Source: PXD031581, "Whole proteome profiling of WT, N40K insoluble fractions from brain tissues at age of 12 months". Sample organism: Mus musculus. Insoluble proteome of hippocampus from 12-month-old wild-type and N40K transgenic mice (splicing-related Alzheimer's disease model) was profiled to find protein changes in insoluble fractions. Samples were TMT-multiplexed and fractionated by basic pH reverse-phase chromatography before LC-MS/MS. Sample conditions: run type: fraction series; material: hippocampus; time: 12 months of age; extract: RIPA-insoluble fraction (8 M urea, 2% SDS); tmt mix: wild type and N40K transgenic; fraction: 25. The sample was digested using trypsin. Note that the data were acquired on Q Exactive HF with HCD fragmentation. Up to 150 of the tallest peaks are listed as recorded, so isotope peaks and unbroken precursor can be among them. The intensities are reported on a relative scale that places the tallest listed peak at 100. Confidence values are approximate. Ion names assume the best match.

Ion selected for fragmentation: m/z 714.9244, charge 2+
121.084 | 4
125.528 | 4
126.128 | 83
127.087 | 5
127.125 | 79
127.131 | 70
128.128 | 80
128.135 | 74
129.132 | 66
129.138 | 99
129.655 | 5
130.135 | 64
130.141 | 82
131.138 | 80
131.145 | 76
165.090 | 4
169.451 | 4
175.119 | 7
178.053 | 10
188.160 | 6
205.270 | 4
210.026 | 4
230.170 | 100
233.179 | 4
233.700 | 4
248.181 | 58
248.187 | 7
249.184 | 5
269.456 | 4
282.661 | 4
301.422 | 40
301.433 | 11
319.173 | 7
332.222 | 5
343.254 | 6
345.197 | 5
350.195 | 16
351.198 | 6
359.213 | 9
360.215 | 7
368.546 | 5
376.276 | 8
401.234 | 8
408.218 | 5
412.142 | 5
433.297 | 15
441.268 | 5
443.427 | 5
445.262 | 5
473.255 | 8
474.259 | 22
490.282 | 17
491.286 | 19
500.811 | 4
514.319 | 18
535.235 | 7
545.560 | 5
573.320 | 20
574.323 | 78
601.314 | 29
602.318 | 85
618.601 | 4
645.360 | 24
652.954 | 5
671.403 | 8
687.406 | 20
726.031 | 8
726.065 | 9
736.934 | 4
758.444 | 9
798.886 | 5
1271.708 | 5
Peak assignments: [(126.128, "tag reporter"), (127.125, "tag reporter"), (127.131, "tag reporter"), (128.128, "tag reporter"), (128.135, "tag reporter"), (129.132, "tag reporter"), (129.138, "tag reporter"), (130.135, "tag reporter"), (130.141, "tag reporter"), (131.138, "tag reporter"), (131.145, "tag reporter"), (230.170, "cleaved tag"), (376.276, "y1"), (401.234, "b2"), (433.297, "y2"), (514.319, "b3"), (645.360, "b4"), (671.403, "y4"), (758.444, "b5")]
What it could be:
1. [TMT6plex]-NGLMLHTGK[TMT6plex] (confidence 90%)
Mods: a TMT 6/10/11-plex tag on the N-terminus and a TMT 6/10/11-plex tag on K9 | Theoretical neutral mass: 1427.8324 Da | Precursor error: +1.3 ppm | Matched intensity: 62% | Bond coverage: 6 of 8 | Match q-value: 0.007